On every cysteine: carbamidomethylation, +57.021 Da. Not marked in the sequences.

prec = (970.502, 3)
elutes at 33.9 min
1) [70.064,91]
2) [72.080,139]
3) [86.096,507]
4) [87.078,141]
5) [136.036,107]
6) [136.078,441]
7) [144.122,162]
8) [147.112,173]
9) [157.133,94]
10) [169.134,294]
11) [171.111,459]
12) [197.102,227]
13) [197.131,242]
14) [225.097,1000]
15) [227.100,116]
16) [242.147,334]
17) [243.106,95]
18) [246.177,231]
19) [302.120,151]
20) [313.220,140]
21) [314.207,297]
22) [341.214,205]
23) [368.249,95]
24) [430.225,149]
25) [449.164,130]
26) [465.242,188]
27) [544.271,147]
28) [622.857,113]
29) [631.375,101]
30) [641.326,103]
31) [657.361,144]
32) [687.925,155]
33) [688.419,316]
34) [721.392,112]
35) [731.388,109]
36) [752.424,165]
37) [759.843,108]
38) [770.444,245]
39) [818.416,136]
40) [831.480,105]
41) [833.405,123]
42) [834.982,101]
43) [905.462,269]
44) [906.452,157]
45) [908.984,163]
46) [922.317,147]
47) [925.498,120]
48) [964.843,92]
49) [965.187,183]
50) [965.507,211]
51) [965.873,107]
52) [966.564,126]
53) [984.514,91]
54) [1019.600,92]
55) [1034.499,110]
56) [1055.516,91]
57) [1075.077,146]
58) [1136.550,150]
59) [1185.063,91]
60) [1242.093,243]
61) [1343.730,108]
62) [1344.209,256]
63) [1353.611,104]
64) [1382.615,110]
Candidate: AVAVTNTLPVLLSLYMSTESSEDLQVK selected as M+1
Match confidence: uncertain
Fragment annotation: 147.11 y1 +K, 246.18 y2 +V, 731.39 y6, 818.42 y7 +S, 905.46 y8 +S, 1034.50 y9 +E, 1353.61 y12 +MST, 171.11 b2 +AV, 242.15 b3 +A, 341.21 b4 +V, 657.36 b7 +TNT, 770.44 b8 +L, 966.56 b10 +PV, 906.45 y16-H2O++, 752.42 b8-H2O, 313.22 a4, 314.21 int(LLS), 430.23 int(TNTL), 449.16 int(MSTE), 70.06 imm. P, 72.08 imm. V, 86.10 imm. L/I, 136.08 imm. Y

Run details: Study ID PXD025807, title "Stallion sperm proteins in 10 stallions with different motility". The biological source of the sample is Equus caballus. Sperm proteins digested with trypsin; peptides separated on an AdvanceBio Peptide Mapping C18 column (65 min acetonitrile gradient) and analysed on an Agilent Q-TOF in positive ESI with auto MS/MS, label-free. Conditions of this sample: material: spermatozoa; method: reversed-phase UHPLC, positive ESI, Q-TOF, auto MS/MS, label-free. Protease used: trypsin. MS/MS fragmentation: CID.